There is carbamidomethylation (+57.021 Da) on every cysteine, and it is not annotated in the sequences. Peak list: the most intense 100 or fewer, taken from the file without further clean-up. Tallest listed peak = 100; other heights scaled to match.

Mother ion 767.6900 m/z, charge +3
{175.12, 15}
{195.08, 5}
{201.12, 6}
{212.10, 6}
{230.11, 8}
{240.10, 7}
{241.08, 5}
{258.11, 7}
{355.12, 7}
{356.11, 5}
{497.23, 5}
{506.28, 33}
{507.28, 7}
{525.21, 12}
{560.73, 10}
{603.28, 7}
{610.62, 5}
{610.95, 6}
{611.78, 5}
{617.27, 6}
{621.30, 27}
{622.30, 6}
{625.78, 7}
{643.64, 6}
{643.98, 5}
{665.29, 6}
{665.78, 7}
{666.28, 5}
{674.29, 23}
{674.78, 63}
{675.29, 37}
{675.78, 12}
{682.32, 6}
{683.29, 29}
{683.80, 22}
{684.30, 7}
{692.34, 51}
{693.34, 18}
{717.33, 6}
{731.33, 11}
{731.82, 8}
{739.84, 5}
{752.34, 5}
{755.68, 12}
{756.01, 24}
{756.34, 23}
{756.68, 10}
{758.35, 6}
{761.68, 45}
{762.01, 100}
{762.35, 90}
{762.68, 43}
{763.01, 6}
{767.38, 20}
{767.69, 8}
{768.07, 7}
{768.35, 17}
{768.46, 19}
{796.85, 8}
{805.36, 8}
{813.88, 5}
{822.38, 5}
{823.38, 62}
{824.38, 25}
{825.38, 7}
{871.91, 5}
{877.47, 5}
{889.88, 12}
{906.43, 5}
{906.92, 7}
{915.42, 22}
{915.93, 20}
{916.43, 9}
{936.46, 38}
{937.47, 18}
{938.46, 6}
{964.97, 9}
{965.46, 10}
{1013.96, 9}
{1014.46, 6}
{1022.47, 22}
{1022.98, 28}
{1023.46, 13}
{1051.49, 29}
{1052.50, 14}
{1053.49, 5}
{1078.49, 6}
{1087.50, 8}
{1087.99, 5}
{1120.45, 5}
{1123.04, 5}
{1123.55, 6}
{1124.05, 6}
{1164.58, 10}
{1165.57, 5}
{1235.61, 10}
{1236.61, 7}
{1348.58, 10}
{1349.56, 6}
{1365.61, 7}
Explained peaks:
* 175.12 = y1
* 506.28 = y4
* 621.30 = y5
* 692.34 = y6
* 823.38 = y7
* 936.46 = y8
* 1051.49 = y9
* 1164.58 = y10
* 1235.61 = y11
* 758.35 = y13++
* 822.38 = y14++
* 871.91 = y15++
* 915.42 = y16++
* 964.97 = y17++
* 643.64 = y17+++
* 1022.47 = y18++
* 258.11 = b2
* 805.36 = y7-H2O
* 813.88 = y14-NH3++
* 906.43 = y16-H2O++
* 906.92 = y16-NH3++
* 1013.96 = y18-NH3++
* 1078.49 = y19-NH3++
* 240.10 = b2-H2O
* 241.08 = b2-NH3
* 355.12 = b3-H2O
* 356.11 = b3-NH3
* 1120.45 = b10-NH3
* 1348.58 = b12-NH3
* 230.11 = a2
* 761.68 = parent-H2O+++
* 762.01 = parent-NH3+++
* 767.69 = parent+++
* 201.12 = int(LS)
* 507.28 = y4 isotope
* 622.30 = y5 isotope
* 643.98 = y17+++ isotope
* 693.34 = y6 isotope
* 762.35 = parent-NH3+++ isotope
* 762.68 = parent-NH3+++ 2nd isotope
* 763.01 = parent-NH3+++ 3rd isotope
* 824.38 = y7 isotope
* 825.38 = y7 2nd isotope
* 915.93 = y16++ isotope
* 916.43 = y16++ 2nd isotope
* 937.47 = y8 isotope
* 965.46 = y17++ isotope
* 1014.46 = y18-NH3++ isotope
* 1022.98 = y18++ isotope
* 1052.50 = y9 isotope
* 1236.61 = y11 isotope
Putative IDs:
- QEDVSVQLEALDIMADMLSR with a potassium ion in place of a proton (+37.956 Da) (unlocalised) (confidence 90%)
Protein: Cullin-associated NEDD8-dissociated protein 1 (CAND1, Q86VP6)
Protein positions: 145-164
Species: Homo sapiens

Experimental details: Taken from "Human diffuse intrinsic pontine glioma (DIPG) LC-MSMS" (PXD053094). The sample was taken from Homo sapiens. Sample conditions: material: anti-Flag immunoprecipitate from whole-cell lysate; extract: Flag affinity pull-down, SDS-PAGE gel bands. The protease here was trypsin. Note that the data were acquired on Q Exactive HF with HCD fragmentation.